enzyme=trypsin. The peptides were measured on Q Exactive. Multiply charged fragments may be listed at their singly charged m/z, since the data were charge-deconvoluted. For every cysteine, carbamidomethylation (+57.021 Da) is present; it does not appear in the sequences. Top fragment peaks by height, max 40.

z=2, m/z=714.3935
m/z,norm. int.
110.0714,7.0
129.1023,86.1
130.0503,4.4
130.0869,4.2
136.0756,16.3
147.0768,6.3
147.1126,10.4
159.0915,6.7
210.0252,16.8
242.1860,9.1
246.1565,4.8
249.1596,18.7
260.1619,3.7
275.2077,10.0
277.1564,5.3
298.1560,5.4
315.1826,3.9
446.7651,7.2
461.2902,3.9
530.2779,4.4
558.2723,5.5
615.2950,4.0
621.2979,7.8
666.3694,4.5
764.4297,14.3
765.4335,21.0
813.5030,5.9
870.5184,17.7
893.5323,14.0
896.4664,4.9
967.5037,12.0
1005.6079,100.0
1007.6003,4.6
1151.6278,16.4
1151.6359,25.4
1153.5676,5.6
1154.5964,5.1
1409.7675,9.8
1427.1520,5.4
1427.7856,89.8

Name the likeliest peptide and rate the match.
YISGHGPLAAWKK, 0.99

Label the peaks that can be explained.
110.0714 -> imm(H), 129.1023 -> y1-H2O+, 130.0869 -> y1-NH3+, 136.0756 -> imm(Y), 147.1126 -> y1+, 159.0915 -> imm(W), 249.1596 -> a2+, 275.2077 -> y2+, 277.1564 -> b2+, 461.2902 -> y3+, 530.2779 -> a5+, 558.2723 -> b5+, 615.2950 -> b6+, 813.5030 -> y7+, 870.5184 -> y8+, 896.4664 -> b9+, 967.5037 -> b10+, 1151.6359 -> y11+, 1153.5676 -> b11+, 1427.7856 -> p+

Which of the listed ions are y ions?
y1, y2, y3, y7, y8 and y11.

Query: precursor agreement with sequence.
Calculated m/z: 714.3933; error: +0.2 ppm.

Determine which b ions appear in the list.
b2, b5, b6, b9, b10 and b11.

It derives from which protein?
60S ribosomal protein L10 (NEMVEDRAFT_v1g178746, A7RJH6), residues 199 to 211.